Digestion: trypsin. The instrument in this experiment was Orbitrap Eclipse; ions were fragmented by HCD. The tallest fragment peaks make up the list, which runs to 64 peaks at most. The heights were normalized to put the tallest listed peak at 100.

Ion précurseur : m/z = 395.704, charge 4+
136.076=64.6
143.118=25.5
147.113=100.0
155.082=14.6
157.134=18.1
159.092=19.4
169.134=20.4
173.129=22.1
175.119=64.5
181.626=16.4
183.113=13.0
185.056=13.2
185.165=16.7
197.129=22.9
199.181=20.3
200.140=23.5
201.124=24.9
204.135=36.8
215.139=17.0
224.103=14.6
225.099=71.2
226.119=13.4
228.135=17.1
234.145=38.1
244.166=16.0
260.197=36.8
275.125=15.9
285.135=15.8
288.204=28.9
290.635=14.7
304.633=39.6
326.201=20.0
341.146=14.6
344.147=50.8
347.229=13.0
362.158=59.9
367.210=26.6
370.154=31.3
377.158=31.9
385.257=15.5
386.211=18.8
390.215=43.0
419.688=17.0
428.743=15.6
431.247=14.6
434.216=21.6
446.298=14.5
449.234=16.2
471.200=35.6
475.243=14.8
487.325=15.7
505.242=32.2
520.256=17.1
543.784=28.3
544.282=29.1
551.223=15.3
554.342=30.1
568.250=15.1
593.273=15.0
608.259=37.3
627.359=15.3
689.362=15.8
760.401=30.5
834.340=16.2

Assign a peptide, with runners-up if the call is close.
SHHLEDDKMNIIK
Estimated confidence: firm, 99%
Also possible: none

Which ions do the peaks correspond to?
  147.11 y1
  260.20 y2
  487.33 y4
  244.17 y4 2+
  431.25 y7 2+
  225.10 b2
  362.16 b3
  475.24 b4
  834.34 b7
  544.28 y9-H2O 2+
  344.15 b3-H2O

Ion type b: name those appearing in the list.
b2, b3, b4 and b7.

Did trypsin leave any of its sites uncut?
The count is 1, after K8.